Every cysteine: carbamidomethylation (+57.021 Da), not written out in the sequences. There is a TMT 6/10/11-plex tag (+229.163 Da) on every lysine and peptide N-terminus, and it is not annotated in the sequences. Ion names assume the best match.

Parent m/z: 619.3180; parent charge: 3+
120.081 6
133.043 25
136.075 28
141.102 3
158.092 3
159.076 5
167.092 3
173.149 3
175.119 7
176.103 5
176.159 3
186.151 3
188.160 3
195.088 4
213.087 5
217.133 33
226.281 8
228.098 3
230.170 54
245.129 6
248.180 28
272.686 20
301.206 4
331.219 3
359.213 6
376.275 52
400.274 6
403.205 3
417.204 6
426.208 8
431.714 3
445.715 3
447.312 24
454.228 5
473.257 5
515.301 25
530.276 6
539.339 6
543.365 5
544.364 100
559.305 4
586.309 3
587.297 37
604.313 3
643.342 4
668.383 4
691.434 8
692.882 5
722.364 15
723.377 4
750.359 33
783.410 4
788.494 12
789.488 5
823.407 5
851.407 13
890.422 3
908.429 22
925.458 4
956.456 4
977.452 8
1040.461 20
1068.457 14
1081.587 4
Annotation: y1 +K at 376.275, y2 +A at 447.312, y3 +P at 544.364, y3++ at 272.686, y4 +F at 691.434, b1 +E at 359.213, b2 +N at 473.257, b3 +G at 530.276, b4 +G at 587.297, b5 +Y at 750.359, b6 +T at 851.407, b7 +G at 908.429, b8 +C at 1068.457, b7-H2O at 890.422, a1 at 331.219, a4 at 559.305, a5 at 722.364, a6 at 823.407, a8 at 1040.461, int(TG) at 159.076, int(PF-CO) at 217.133, int(PF) at 245.129, imm(F) at 120.081, imm(C(cam)) at 133.043, imm(Y) at 136.075, tag ion at 230.170
ID: ENGGYTGCPFPAK
Posterior probability: 99%
Other possibilities: n/a
Mods: only the fixed ones
Calculated monoisotopic mass: 1854.9340 Da
Cleavages seen: 12 of 12
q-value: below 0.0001
Protein: Helicase MOV-10 (MOV10, Q9HCE1)
Protein's organism: Homo sapiens
Order not fixed by the main ion series: none

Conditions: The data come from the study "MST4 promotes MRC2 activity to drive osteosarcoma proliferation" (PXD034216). The sample material stems from Homo sapiens. Sample details: strain: SaOS-2; material: osteosarcoma cells; tmt mix: MST4 overexpression and empty vector control, three replicates each. Digested with trypsin. Acquisition: HCD on Orbitrap Fusion.